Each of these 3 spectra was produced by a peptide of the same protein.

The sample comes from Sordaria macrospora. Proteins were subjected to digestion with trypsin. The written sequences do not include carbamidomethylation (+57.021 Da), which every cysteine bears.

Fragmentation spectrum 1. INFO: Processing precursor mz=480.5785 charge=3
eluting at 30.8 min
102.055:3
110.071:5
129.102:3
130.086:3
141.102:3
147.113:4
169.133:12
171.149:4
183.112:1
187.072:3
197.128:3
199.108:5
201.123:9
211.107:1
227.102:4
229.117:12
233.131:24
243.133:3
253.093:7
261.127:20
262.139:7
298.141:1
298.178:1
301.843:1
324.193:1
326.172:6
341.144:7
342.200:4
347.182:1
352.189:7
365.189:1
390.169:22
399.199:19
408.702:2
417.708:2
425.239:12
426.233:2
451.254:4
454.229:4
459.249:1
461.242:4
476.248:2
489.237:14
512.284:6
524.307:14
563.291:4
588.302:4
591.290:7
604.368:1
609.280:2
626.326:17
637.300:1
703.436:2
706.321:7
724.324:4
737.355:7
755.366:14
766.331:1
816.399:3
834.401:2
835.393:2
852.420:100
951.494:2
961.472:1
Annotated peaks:
ion	m/z
y1 +K	147.113
y2 +D	262.139
y3 +H	399.199
y4 +I	512.284
y5 +N	626.326
y6 +E	755.366
y7 +P	852.420
y8 +V	951.494
y8²⁺	476.248
b2 +M(ox)L	261.127
b3 +E	390.169
b4 +V	489.237
b5 +V	588.302
y1-H2O	129.102
y1-NH3	130.086
y6-H2O	737.355
y7-NH3	835.393
y7-H2O²⁺	417.708
b2-CH4SO	197.128
b3-CH4SO	326.172
b4-CH4SO	425.239
b5-CH4SO	524.307
a2	233.131
a4	461.242
int. PE-CO	199.108
int. EV-CO	201.123
int. EV-H2O	211.107
int. PE	227.102
int. EV	229.117
int. LE	243.133
int. HD	253.093
int. LEV-H2O	324.193
int. PEN	341.144
int. LEV	342.200
int. PENI	454.229
int. PENIH	591.290
imm(E)	102.055
imm(H)	110.071
Rank 1: M(ox)LEVVPENIHDK 99%

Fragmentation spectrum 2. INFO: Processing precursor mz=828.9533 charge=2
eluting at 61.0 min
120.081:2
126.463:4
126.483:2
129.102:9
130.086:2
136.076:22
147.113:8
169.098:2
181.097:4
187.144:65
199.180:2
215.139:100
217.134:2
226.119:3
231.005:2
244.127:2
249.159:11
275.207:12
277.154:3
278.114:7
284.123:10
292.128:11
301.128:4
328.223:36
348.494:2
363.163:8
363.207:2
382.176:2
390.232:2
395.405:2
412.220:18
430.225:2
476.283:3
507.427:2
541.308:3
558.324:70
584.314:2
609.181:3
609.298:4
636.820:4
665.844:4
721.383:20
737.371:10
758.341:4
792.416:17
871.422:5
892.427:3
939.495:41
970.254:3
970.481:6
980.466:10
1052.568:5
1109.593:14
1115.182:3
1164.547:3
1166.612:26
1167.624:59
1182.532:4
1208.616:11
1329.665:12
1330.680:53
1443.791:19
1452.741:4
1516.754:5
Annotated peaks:
ion	m/z
y1 +K	147.113
y2 +K	275.207
y3 +D	390.232
y5 +PA	558.324
y6 +Y	721.383
y7 +A	792.416
y8 +F	939.495
y9 +I	1052.568
y10 +G	1109.593
y11 +G	1166.612
y12 +Y	1329.665
b2 +TL	215.139
b3 +L	328.223
y1-H2O	129.102
y1-NH3	130.086
a2	187.144
int. PA	169.098
int. DK	244.127
int. LY-CO	249.159
int. LY	277.154
int. YGG	278.114
int. PAD	284.123
int. FAY	382.176
int. PADK	412.220
imm(F)	120.081
imm(Y)	136.076
Rank 1: TLLYGGIFAYPADKK 99%

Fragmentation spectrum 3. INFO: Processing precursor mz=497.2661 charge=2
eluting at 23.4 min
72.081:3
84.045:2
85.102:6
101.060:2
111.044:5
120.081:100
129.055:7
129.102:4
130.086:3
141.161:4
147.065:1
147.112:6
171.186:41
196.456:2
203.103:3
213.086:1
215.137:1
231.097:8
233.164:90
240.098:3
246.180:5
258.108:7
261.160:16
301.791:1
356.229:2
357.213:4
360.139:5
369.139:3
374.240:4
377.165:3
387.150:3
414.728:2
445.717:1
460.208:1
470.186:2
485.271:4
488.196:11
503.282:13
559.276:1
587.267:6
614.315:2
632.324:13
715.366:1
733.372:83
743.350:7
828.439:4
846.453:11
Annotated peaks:
ion	m/z
y1 +K	147.112
y2 +V	246.180
y3 +Q	374.240
y4 +E	503.282
y5 +E	632.324
y6 +T	733.372
y7 +L	846.453
b2 +FL	261.160
y1-H2O	129.102
y1-NH3	130.086
y3-H2O	356.229
y3-NH3	357.213
y4-H2O	485.271
y5-H2O	614.315
y6-H2O	715.366
y7-H2O	828.439
y7-H2O²⁺	414.728
a2	233.164
int. TE-CO	203.103
int. TE-H2O	213.086
int. LT	215.137
int. TE	231.097
int. EQ-H2O	240.098
int. EQ	258.108
int. TEE	360.139
int. EEQ-H2O	369.139
int. EEQ	387.150
int. TEEQ	488.196
imm(V)	72.081
imm(E-H2O)	84.045
imm(F)	120.081
Rank 1: FLTEEQVK 99%

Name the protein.
Fructose-1,6-bisphosphatase (SMACR_03433, A0A8S8ZIH3).

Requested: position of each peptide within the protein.
FLTEEQVK (28-35), TLLYGGIFAYPADKK (271-285), MLEVVPENIHDK (319-330).

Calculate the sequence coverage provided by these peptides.
The peptides include 35 of the 351 residues of the protein (10%).